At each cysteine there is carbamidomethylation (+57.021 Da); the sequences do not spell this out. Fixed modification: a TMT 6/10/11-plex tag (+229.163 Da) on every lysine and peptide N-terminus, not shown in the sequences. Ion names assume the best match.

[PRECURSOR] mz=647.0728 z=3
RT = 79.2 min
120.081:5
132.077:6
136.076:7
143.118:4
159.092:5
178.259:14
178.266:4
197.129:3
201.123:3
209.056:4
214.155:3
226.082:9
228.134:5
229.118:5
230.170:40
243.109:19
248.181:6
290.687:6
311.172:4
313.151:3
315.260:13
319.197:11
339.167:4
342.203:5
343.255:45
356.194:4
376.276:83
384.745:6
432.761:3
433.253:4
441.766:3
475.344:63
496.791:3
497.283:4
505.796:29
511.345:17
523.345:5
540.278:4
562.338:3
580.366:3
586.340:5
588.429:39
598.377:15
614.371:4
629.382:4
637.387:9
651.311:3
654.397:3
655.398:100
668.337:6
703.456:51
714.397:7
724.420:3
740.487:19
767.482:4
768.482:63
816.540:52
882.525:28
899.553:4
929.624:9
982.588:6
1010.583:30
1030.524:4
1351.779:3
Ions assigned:
| m/z | ion |
|---|---|
| 201.123 | int LD-CO |
| 228.134 | int IN |
| 229.118 | int LD |
| 230.170 | intact tag |
| 243.109 | int NQ |
| 313.151 | int PASG |
| 315.260 | a1 |
| 342.203 | int ILD |
| 343.255 | b1 |
| 356.194 | int INQ |
| 376.276 | y1 |
| 475.344 | y2 |
| 511.345 | b3 |
| 540.278 | int PASGIN |
| 580.366 | b4-H2O |
| 588.429 | y3 |
| 598.377 | b4 |
| 637.387 | b5-H2O |
| 655.398 | b5 |
| 703.456 | y4 |
| 740.487 | a6 |
| 768.482 | b6 |
| 816.540 | y5 |
| 882.525 | b7 |
| 929.624 | y6 |
| 982.588 | a8 |
| 1010.583 | b8 |
| 1351.779 | b11 |
Top hit: IPASGINQILDLVK
Probability: 99%
Modified residues: only the fixed ones | Elemental formula: C83[13C]8H157N19[15N]2O24 | Theoretical neutral mass: 1938.1919 Da | Precursor error: +2.4 ppm | Share of listed intensity explained: 79% | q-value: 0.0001

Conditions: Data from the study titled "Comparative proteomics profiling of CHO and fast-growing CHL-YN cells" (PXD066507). Sample source (organism): Cricetulus griseus. Sample conditions: tmt channels: CHO-K1-IgG cells, CHL-YN-IgG cells, lung tissue (triplicates); fraction: 24. Digestion of the proteins employed trypsin. Which instrument and fragmentation? Orbitrap Fusion Lumos and HCD.